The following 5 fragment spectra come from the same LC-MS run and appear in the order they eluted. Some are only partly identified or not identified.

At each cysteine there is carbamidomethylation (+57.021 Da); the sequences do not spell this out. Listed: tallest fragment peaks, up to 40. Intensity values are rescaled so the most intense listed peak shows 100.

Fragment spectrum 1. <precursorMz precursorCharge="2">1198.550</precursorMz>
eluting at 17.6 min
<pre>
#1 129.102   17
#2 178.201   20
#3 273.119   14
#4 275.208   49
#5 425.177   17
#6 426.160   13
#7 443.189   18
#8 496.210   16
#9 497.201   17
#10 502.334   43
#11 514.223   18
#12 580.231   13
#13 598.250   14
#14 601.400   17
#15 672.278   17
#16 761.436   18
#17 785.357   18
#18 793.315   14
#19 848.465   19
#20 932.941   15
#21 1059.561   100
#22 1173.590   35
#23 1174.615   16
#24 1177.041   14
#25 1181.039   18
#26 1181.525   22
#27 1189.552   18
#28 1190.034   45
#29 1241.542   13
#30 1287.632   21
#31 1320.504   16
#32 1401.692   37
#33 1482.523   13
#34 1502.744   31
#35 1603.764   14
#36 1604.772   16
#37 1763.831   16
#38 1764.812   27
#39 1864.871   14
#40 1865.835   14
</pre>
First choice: TGNSTATCTTNNNPNSCVNIKK (prob. 0.99)
Mods: only the fixed ones
Elemental formula: C93H158N32O38S2
Order not shown by the fragments: T1-N3, S4-A6, P14-N15, N19-I20
Peaks accounted for: y2 275.208 | y4 502.334 | y5 601.400 | y6 761.436 | y7 848.465 | y9 1059.561 | y10 1173.590 | y11 1287.632 | y12 1401.692 | y13 1502.744 | y14 1603.764 | y15 1763.831 | y16 1864.871 | y16++ 932.941 | b3 273.119 | b8 793.315 | y1-H2O 129.102 | b5-H2O 443.189 | b6-H2O 514.223 | b13-NH3 1320.504 | prec-H2O++ 1189.552 | prec-NH3++ 1190.034 | internal PNSCVN 672.278 | y14 M+1 1604.772

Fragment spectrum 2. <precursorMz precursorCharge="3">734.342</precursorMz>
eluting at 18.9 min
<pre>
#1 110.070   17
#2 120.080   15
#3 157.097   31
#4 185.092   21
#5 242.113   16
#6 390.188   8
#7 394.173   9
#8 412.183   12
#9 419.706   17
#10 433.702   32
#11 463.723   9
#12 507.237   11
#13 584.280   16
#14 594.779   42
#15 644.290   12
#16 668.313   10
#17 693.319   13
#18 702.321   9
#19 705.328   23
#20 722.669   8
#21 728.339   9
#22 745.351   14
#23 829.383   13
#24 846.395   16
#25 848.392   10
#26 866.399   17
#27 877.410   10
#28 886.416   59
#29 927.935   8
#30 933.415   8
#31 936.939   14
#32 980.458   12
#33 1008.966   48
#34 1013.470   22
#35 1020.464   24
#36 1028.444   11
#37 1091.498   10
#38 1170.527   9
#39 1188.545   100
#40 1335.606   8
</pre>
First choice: SPGSTPTTHFPASSTTSGHSEK (prob. 0.99)
Mods: none
Elemental formula: C92H141N27O36
Order not shown by the fragments: P6-H9, T16-K22
Peaks accounted for: y7 745.351 | y8 846.395 | y10 1020.464 | y11 1091.498 | y12 1188.545 | y12++ 594.779 | y13 1335.606 | y13++ 668.313 | y17++ 886.416 | y18++ 936.939 | y19++ 980.458 | y20++ 1008.966 | y21+++ 705.328 | b2 185.092 | b3 242.113 | b9 866.399 | b9++ 433.702 | b10 1013.470 | b10++ 507.237 | y12-H2O 1170.527 | y17-H2O++ 877.410 | y18-H2O++ 927.935 | b5-H2O 412.183 | b9-H2O 848.392 | a2 157.097 | prec-H2O+++ 728.339 | internal PTTHF 584.280 | immonium H 110.070 | immonium F 120.080

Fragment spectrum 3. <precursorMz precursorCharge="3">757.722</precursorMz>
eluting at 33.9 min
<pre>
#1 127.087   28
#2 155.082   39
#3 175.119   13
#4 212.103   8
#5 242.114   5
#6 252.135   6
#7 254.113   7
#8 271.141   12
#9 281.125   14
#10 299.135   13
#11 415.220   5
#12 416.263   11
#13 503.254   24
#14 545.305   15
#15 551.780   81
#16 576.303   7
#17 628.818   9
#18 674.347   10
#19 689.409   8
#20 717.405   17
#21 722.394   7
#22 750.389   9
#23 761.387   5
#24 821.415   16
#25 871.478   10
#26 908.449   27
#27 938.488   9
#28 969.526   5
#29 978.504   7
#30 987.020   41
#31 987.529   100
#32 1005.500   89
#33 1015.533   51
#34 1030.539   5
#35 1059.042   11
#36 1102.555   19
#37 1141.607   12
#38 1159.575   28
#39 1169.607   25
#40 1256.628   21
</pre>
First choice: GPGSPPRTPPAPGPPSFEEQLR (prob. 0.99)
Mods: none
Elemental formula: C101H155N29O31
Order not shown by the fragments: G1-P2, P6-T8, P9-A11, Q20-L21
Peaks accounted for: y1 175.119 | y3 416.263 | y4 545.305 | y5 674.347 | y6 821.415 | y7 908.449 | y8 1005.500 | y8++ 503.254 | y9 1102.555 | y9++ 551.780 | y10 1159.575 | y11 1256.628 | y11++ 628.818 | y14++ 761.387 | y17++ 938.488 | y18++ 987.020 | y19++ 1030.539 | y20++ 1059.042 | b2 155.082 | b3 212.103 | b4 299.135 | b8 750.389 | b11 1015.533 | b13 1169.607 | y18-NH3++ 978.504 | b4-H2O 281.125 | b9-H2O++ 415.220 | b13-H2O++ 576.303 | a2 127.087 | a4 271.141 | a8 722.394 | a13 1141.607 | internal PGS 242.114 | internal PGP 252.135

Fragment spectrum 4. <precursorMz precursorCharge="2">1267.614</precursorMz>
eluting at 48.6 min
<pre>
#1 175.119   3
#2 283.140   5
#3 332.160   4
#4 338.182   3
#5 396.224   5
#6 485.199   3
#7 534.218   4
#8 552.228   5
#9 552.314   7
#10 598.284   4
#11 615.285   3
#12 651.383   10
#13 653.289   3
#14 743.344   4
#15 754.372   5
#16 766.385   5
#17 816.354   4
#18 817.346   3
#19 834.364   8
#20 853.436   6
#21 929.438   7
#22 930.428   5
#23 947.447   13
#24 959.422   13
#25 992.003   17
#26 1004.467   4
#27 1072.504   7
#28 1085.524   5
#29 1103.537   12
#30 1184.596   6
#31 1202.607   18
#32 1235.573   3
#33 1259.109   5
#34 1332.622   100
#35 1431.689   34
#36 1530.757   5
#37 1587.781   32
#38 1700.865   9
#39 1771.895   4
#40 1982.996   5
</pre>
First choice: YSVSDPNALGVVPYLSEQNYYR (prob. 0.99)
Mods: none
Elemental formula: C115H168N28O37
Order not shown by the fragments: Y1-D5, P6-N7, S16-E17, N19-Y20
Peaks accounted for: y1 175.119 | y2 338.182 | y4 615.285 | y5 743.344 | y7 959.422 | y8 1072.504 | y9 1235.573 | y10 1332.622 | y11 1431.689 | y12 1530.757 | y13 1587.781 | y14 1700.865 | y15 1771.895 | y17 1982.996 | y17++ 992.003 | b5 552.228 | b8 834.364 | b9 947.447 | b10 1004.467 | b11 1103.537 | b12 1202.607 | b3-H2O 332.160 | b5-H2O 534.218 | b8-H2O 816.354 | b9-H2O 929.438 | b9-NH3 930.428 | b11-H2O 1085.524 | b12-H2O 1184.596 | prec-NH3++ 1259.109 | internal PNA 283.140 | internal PNAL 396.224 | internal PNALGV 552.314

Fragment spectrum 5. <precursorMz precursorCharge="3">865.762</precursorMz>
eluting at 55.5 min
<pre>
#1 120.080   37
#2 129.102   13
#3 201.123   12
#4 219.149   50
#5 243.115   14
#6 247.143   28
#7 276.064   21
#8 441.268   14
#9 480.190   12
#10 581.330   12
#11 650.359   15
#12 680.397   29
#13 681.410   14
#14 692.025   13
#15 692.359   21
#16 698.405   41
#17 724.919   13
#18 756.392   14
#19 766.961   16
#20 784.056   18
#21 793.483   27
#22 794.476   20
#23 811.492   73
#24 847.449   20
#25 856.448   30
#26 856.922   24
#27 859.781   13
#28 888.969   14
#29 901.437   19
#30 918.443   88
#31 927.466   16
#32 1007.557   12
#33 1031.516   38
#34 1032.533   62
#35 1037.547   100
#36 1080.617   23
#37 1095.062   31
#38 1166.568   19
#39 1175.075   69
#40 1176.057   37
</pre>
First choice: FVCDPEALFSMAFPDNQRPLLK (prob. 0.60); else none of these (prob. 0.40)
Peaks accounted for: y9 1080.617 | y15++ 888.969 | y18++ 1037.547 | y19++ 1095.062 | y20++ 1175.075 | b2 247.143 | y1-H2O 129.102 | y20-NH3++ 1166.568 | a2 219.149 | immonium F 120.080

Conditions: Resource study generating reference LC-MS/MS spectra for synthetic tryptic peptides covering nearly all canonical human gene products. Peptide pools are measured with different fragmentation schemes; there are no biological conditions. Conditions of this sample: run type: standard. The fragmentation method was HCD. Origin: chemical peptide synthesis.